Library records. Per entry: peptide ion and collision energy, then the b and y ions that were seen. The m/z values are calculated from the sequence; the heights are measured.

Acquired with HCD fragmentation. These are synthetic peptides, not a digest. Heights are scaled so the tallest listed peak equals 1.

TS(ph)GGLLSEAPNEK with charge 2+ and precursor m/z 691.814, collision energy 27
147.113 / 0.040 "y1"
269.053 / 0.050 "b2"
276.155 / 0.020 "y2"
326.075 / 0.010 "b3"
383.096 / 0.050 "b4"
390.198 / 0.020 "y3"
444.227 / 0.010 "y8++"
487.251 / 0.410 "y4"
496.180 / 0.030 "b5"
558.288 / 0.310 "y5"
609.264 / 0.010 "b6"
687.331 / 0.220 "y6"
774.363 / 1.000 "y7"
887.447 / 0.640 "y8"
896.376 / 0.010 "b9"
1000.531 / 0.080 "y9"
1057.552 / 0.060 "y10"
1114.574 / 0.070 "y11"

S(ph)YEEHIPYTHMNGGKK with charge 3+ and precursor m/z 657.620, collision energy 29
147.113 / 0.440 "y1"
331.069 / 0.380 "b2"
363.610 / 0.060 "b5++"
386.200 / 0.260 "y7++"
420.152 / 0.100 "b6++"
436.724 / 0.250 "y8++"
460.112 / 0.210 "b3"
503.294 / 0.170 "y5"
518.256 / 0.100 "y9++"
566.782 / 1.000 "y10++"
589.154 / 0.090 "b4"
623.324 / 0.250 "y11++"
634.334 / 0.470 "y6"
669.264 / 0.200 "b10++"
691.854 / 0.170 "y12++"
726.213 / 0.720 "b5"
734.784 / 0.070 "b11++"
756.375 / 0.080 "y13++"
771.393 / 0.280 "y7"
820.896 / 0.170 "y14++"
839.297 / 0.960 "b6"
872.441 / 0.190 "y8"
912.874 / 0.420 "b15++"
1099.413 / 0.100 "b8"
1132.557 / 0.390 "y10"

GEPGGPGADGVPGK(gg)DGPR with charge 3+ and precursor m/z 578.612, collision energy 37
175.119 / 0.020 "y1"
187.071 / 0.060 "b2"
272.172 / 0.020 "y2"
329.193 / 0.330 "y3"
341.146 / 0.080 "b4"
398.167 / 0.080 "b5"
420.720 / 0.640 "y7++"
444.220 / 0.050 "y4"
470.254 / 0.010 "y8++"
552.241 / 0.090 "b7"
668.834 / 0.030 "y13++"
686.358 / 0.060 "y5"
743.379 / 0.210 "y6"
774.382 / 0.020 "y16++"
795.327 / 0.010 "b10"
840.432 / 1.000 "y7"
939.501 / 0.010 "y8"
996.522 / 0.080 "y9"
1111.549 / 0.060 "y10"
1182.586 / 0.010 "y11"
1239.608 / 0.020 "y12"

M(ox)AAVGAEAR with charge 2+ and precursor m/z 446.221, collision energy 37
175.119 / 0.910 "y1"
219.080 / 0.810 "b2"
246.156 / 0.780 "y2"
252.132 / 0.080 "y5++"
290.117 / 0.430 "b3"
375.199 / 0.060 "y3"
389.185 / 0.040 "b4"
446.236 / 0.340 "y4"
503.257 / 1.000 "y5"
602.326 / 0.650 "y6"
673.363 / 0.620 "y7"
744.400 / 0.230 "y8"

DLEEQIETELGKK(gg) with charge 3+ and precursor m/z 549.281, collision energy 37
229.118 / 0.670 "b2"
261.156 / 0.540 "y1"
358.161 / 0.280 "b3"
389.251 / 0.520 "y2"
446.272 / 1.000 "y3"
487.203 / 0.190 "b4"
559.356 / 0.780 "y4"
615.262 / 0.180 "b5"
688.399 / 0.310 "y5"
728.346 / 0.080 "b6"
789.446 / 0.550 "y6"
918.489 / 0.320 "y7"
1031.573 / 0.110 "y8"

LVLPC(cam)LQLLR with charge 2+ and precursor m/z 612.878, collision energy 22
175.119 / 0.020 "y1"
213.160 / 0.630 "b2"
288.203 / 0.010 "y2"
326.244 / 0.360 "b3"
401.287 / 0.010 "y3"
450.260 / 1.000 "y7++"
506.802 / 0.870 "y8++"
529.346 / 0.020 "y4"
642.430 / 0.010 "y5"
802.460 / 0.020 "y6"
899.513 / 0.700 "y7"
1012.597 / 0.140 "y8"

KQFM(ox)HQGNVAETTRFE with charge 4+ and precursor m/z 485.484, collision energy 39
148.060 / 0.706 "y1"
226.119 / 0.118 "y3++"
257.161 / 0.059 "b2"
295.129 / 0.118 "y2"
404.229 / 0.029 "b3"
408.695 / 0.118 "b6++"
437.205 / 0.235 "b7++"
451.230 / 0.206 "y3"
494.227 / 1.000 "b8++"
543.761 / 0.206 "b9++"
552.278 / 0.471 "y4"
653.325 / 0.676 "y5"
688.324 / 0.118 "b5"
782.368 / 0.529 "y6"
853.405 / 0.059 "y7"
987.447 / 0.029 "b8"

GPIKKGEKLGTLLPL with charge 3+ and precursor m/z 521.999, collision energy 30
155.081 / 0.050 "b2"
229.155 / 1.000 "y2"
268.166 / 0.030 "b3"
342.239 / 0.010 "y3"
396.261 / 0.010 "b4"
476.303 / 0.020 "b9++"
524.355 / 0.020 "b5"
555.338 / 0.040 "b11++"
611.880 / 0.230 "b12++"
668.422 / 0.680 "b13++"
710.420 / 0.020 "b7"
838.515 / 0.020 "b8"
951.599 / 0.030 "b9"

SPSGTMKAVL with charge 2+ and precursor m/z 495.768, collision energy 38
132.102 / 0.420 "y1"
185.092 / 1.000 "b2"
231.170 / 0.190 "y2"
272.124 / 0.120 "b3"
329.146 / 0.040 "b4"
345.168 / 0.010 "b7++"
380.687 / 0.030 "b8++"
430.193 / 0.130 "b5"
430.302 / 0.220 "y4"
452.252 / 0.080 "y9++"
561.234 / 0.110 "b6"
561.343 / 0.080 "y5"
662.391 / 0.030 "y6"
689.329 / 0.120 "b7"
719.412 / 0.080 "y7"
760.366 / 0.290 "b8"
806.444 / 0.200 "y8"
859.434 / 0.040 "b9"

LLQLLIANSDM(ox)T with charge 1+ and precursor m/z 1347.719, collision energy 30
227.175 / 0.270 "b2"
267.101 / 0.100 "y2"
355.234 / 1.000 "b3"
382.128 / 0.060 "y3"
468.318 / 0.960 "b4"
469.160 / 0.050 "y4"
581.402 / 0.730 "b5"
583.203 / 0.070 "y5"
654.240 / 0.130 "y6"
694.486 / 0.180 "b6"
765.523 / 0.090 "b7"
767.324 / 0.070 "y7"
879.566 / 0.020 "b8"
880.408 / 0.030 "y8"
966.598 / 0.020 "b9"
993.492 / 0.020 "y9"

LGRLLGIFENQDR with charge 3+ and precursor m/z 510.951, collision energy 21
171.113 / 0.010 "b2"
175.119 / 0.040 "y1"
266.627 / 0.060 "y4++"
290.146 / 0.080 "y2"
305.705 / 0.040 "b6++"
331.149 / 0.090 "y5++"
362.247 / 0.200 "b7++"
404.683 / 0.870 "y6++"
418.204 / 0.120 "y3"
435.782 / 0.170 "b8++"
440.298 / 0.030 "b4"
461.225 / 0.040 "y7++"
500.303 / 0.160 "b9++"
532.247 / 0.670 "y4"
553.382 / 0.090 "b5"
557.324 / 0.060 "b10++"
610.404 / 0.420 "b6"
621.354 / 0.010 "b11++"
661.290 / 0.730 "y5"
709.381 / 0.040 "y12++"
723.488 / 1.000 "b7"
808.358 / 0.550 "y6"
870.556 / 0.210 "b8"
978.464 / 0.030 "y8"
999.599 / 0.050 "b9"

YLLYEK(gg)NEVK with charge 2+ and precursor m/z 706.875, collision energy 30
147.113 / 0.130 "y1"
246.181 / 0.090 "y2"
277.155 / 1.000 "b2"
390.239 / 0.200 "b3"
489.267 / 0.100 "y4"
512.259 / 0.150 "y7++"
568.801 / 0.210 "y8++"
625.343 / 0.080 "y9++"
731.405 / 0.240 "y5"
860.447 / 0.470 "y6"
1023.511 / 0.990 "y7"
1136.595 / 0.910 "y8"
1249.679 / 0.060 "y9"